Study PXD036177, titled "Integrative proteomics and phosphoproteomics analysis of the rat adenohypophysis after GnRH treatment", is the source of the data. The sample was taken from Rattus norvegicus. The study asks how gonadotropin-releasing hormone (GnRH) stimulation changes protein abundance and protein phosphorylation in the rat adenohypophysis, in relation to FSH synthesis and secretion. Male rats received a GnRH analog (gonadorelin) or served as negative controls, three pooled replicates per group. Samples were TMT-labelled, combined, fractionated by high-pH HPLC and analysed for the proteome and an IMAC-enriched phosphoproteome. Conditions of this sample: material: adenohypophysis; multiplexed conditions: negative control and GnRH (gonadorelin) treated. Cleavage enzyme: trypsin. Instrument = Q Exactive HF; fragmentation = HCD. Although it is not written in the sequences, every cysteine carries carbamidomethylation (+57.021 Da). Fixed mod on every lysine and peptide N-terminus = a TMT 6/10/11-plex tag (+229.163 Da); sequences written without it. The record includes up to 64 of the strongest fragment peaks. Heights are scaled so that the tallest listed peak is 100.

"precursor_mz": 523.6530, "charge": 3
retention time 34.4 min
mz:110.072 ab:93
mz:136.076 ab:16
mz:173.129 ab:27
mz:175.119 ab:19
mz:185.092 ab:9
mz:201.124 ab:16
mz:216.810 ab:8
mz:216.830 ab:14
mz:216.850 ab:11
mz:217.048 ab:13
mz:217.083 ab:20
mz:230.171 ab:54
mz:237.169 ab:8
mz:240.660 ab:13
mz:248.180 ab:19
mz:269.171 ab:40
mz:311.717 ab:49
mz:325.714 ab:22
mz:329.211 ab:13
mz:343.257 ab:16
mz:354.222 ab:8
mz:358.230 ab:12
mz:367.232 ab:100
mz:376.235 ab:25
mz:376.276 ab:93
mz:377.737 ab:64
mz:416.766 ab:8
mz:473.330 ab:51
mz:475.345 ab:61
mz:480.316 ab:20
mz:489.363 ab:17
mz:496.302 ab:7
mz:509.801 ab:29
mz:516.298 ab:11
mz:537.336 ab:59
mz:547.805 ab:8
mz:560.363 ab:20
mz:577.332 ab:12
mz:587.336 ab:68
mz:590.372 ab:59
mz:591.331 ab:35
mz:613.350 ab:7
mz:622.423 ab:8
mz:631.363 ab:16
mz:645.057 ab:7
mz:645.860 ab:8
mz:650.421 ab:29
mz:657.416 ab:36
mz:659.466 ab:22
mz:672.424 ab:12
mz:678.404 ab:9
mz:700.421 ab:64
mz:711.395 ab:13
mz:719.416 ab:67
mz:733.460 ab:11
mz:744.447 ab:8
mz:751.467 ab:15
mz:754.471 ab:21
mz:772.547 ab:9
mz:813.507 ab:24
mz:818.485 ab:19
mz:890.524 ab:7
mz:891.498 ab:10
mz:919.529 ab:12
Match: IHGITVEDVK
Confidence in the match: 99%
Precursor error: +2.1 ppm | Backbone bonds with an ion: 9 of 9 | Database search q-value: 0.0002 | From protein: Complement C8 alpha chain (C8a, D3ZWD6) | Position in protein: 364-373 | Species: Rattus norvegicus | Precursor neutral mass: 1567.937 Da
Ion assignments: 376.276: y(1), 475.345: y(2), 590.372: y(3), 719.416: y(4), 818.485: y(5), 919.529: y(6), 343.257: b(1), 480.316: b(2), 240.660: b(2)(2+), 537.336: b(3), 269.171: b(3)(2+), 650.421: b(4), 325.714: b(4)(2+), 751.467: b(5), 376.235: b(5)(2+), 547.805: b(8)(2+), 733.460: b(5)-H2O, 367.232: b(5)-H2O(2+), 416.766: b(6)-H2O(2+), 622.423: a(4), 173.129: internal TV-CO, 201.124: internal TV, 110.072: Imm-H, 230.171: intact tag
Likely co-fragmented peptide: QTGAILPPSPK, charge 3, m/z 522.99; its peaks: 473.330: y(2), 516.298: b(3), 560.363: y(3), 587.336: b(4), 657.416: y(4), 700.421: b(5), 754.471: y(5), 813.507: b(6)